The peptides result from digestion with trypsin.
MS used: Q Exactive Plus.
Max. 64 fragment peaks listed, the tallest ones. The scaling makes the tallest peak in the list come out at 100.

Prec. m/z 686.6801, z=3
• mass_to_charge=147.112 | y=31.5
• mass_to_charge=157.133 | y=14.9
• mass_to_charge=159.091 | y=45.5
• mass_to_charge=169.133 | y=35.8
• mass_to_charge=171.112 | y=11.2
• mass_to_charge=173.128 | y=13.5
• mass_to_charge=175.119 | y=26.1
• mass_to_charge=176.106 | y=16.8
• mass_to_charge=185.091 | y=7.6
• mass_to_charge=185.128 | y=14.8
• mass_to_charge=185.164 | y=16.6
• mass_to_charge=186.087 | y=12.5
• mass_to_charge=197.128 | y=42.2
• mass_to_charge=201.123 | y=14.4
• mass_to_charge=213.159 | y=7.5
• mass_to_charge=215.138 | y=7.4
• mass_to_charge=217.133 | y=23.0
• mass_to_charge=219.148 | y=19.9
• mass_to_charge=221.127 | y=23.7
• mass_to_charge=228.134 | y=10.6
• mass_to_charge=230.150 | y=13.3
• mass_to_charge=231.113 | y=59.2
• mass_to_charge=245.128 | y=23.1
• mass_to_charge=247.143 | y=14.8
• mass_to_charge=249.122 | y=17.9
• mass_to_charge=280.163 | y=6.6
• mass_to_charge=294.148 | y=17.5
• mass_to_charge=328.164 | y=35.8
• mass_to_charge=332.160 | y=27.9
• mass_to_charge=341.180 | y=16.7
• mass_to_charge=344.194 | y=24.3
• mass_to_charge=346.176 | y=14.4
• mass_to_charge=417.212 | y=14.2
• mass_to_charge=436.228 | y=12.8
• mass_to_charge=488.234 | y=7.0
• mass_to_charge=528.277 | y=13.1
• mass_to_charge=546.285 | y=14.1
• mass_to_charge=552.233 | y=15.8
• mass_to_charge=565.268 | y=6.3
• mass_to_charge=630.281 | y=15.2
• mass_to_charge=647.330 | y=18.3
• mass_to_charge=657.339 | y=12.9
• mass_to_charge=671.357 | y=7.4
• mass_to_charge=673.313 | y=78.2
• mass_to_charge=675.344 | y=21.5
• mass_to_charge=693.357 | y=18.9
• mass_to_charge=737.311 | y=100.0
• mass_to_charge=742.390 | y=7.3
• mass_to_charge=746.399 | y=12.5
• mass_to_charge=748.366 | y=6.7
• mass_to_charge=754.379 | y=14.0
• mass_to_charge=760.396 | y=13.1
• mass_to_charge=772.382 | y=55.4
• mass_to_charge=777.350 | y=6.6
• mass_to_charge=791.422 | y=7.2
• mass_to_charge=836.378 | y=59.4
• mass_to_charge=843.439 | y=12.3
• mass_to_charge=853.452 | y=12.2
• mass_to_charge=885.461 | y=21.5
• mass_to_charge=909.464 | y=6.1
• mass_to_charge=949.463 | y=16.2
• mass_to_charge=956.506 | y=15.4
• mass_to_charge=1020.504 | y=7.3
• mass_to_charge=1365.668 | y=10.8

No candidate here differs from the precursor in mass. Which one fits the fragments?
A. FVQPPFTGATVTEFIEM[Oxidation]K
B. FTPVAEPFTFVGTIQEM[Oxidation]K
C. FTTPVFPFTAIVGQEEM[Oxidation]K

Result: C, FTTPVFPFTAIVGQEEM[Oxidation]K.

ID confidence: very high, 99%
Peak labels:
y6	737.311
y6-CH4SO	673.313
y7	836.378
b2-H2O	231.113
y7-CH4SO	772.382
int(PFT-H2O)	328.164
y1	147.112
b3-H2O	332.160
int(PVF)	344.194
a2	221.127
b6-H2O	675.344
y8-CH4SO	885.461
b6	693.357
b2	249.122
y2	294.148
y8	949.463
y4	552.233
y9-CH4SO	956.506
int(PFT)	346.176
int(PFTA)	417.212
b5	546.285
y2-CH4SO	230.150
b5-H2O	528.277
y12	1365.668
y9	1020.504
y4-CH4SO	488.234